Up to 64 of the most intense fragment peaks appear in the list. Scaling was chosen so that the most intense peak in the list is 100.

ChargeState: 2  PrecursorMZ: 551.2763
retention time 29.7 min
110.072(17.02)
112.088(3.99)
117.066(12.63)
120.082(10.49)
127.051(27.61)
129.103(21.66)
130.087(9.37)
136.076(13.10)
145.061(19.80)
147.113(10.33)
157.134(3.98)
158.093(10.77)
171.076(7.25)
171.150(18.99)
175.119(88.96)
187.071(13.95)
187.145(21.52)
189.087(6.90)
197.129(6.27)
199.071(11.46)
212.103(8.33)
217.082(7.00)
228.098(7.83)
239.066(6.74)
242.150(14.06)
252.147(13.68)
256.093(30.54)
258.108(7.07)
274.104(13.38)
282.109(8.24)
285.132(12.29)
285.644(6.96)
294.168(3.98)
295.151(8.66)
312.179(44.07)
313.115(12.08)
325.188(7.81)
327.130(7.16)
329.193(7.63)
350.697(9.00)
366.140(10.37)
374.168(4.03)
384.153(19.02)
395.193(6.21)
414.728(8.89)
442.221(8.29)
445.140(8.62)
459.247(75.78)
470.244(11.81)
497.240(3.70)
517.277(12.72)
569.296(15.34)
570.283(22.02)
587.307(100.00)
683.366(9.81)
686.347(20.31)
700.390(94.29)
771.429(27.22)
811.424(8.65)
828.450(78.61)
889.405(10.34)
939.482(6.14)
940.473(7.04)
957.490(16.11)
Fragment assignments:
175.12 → y1
312.18 → y2
459.25 → y3
587.31 → y4
700.39 → y5
350.70 → y5(2+)
771.43 → y6
828.45 → y7
414.73 → y7(2+)
957.49 → y8
145.06 → b2
274.10 → b3
158.09 → y1-NH3
294.17 → y2-H2O
295.15 → y2-NH3
442.22 → y3-NH3
569.30 → y4-H2O
570.28 → y4-NH3
683.37 → y5-NH3
811.42 → y7-NH3
939.48 → y8-H2O
940.47 → y8-NH3
470.24 → y8-H2O(2+)
127.05 → b2-H2O
256.09 → b3-H2O
313.12 → b4-H2O
384.15 → b5-H2O
497.24 → b6-H2O
117.07 → a2
187.07 → internal EG
189.09 → internal SE-CO
199.07 → internal SE-H2O
217.08 → internal SE
242.15 → internal LQ
258.11 → internal EGA
110.07 → immonium H
112.09 → immonium R-NH3
120.08 → immonium F
Proposed peptide: GSEGALQFHR
Certainty: firm
Formula: C47H72N16O15
Calculated monoisotopic mass: 1100.5363 Da
Explained intensity: 77%
Source protein: Vasoactive intestinal polypeptide receptor 2 (VIPR2, P41587)
Residues: 414-423
Taxon: Homo sapiens

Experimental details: Taxon: Homo sapiens. The fragments were produced by HCD.